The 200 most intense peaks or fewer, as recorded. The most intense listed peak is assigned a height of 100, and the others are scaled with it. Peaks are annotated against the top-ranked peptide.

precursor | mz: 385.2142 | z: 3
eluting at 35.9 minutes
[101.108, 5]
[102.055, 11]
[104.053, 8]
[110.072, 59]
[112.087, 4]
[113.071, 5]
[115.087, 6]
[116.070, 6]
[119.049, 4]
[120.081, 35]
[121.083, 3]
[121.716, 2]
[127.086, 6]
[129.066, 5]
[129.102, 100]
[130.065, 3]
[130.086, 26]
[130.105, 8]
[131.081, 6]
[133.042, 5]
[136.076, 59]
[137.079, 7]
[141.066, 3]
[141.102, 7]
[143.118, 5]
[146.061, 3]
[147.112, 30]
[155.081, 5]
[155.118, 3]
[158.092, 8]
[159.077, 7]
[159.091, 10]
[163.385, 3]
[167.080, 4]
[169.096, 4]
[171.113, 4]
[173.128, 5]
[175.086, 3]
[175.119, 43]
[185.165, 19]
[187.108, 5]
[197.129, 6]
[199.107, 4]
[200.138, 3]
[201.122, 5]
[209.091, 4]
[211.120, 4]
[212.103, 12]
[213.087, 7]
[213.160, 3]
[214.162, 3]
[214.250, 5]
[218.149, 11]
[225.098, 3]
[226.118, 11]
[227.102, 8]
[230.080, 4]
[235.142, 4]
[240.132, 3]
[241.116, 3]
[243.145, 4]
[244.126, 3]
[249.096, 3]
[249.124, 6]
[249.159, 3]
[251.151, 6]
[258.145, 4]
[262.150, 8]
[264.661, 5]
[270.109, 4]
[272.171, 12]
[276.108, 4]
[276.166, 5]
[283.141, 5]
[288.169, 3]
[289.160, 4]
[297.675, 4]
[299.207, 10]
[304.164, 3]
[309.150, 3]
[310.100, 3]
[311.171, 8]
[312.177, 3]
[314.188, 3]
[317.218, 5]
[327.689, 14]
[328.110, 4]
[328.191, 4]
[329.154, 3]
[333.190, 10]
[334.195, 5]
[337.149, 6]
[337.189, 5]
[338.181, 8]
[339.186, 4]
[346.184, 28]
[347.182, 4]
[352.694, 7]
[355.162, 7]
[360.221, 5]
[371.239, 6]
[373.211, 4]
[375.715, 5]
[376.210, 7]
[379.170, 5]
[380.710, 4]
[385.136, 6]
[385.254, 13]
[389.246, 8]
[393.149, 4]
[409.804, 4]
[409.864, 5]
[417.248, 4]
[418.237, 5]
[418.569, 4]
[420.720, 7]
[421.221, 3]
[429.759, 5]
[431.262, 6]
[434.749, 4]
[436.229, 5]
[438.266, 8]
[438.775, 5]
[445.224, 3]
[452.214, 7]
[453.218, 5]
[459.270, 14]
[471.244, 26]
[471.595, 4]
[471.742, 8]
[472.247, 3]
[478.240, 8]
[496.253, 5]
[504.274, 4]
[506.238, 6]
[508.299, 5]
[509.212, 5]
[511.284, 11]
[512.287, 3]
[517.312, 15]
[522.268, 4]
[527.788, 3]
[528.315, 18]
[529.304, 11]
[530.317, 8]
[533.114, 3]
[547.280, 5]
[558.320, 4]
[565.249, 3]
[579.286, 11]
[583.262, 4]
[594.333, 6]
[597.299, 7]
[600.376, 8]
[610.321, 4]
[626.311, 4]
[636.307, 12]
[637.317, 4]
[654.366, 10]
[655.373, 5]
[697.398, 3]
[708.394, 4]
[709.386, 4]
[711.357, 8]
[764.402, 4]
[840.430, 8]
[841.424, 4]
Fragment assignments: 175.119 y1; 276.166 y2; 389.246 y3; 517.312 y4; 654.366 y5; 327.689 y5++; 840.430 y7; 420.720 y7++; 471.244 y8++; 527.788 y9++; 213.160 b2; 158.092 y1-NH3; 371.239 y3-H2O; 185.165 a2; 102.055 immonium E; 110.072 immonium H; 112.087 immonium R-NH3; 328.191 y5++ isotope; 421.221 y7++ isotope; 471.742 y8++ isotope; 472.247 y8++ 2nd isotope; 655.373 y5 isotope
First choice: VLTGEHQLTR
Estimated confidence: high
Runners-up: none close
PTMs: none | Calculated mass: 1152.6251 Da | Precursor mass error: -3.8 ppm | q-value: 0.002 | Protein match: FAD-binding PCMH-type domain-containing protein (DPMN_053546, A0A9D4CMA9) | Position in protein: 1172-1181 | Order not shown by the fragments: G4-E5

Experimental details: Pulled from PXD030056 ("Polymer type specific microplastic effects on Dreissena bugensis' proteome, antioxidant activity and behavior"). Species: Dreissena rostriformis bugensis. The sample: material: digestive gland. Protein digestion was performed with trypsin. What were the spectra measured on? Q Exactive HF-X.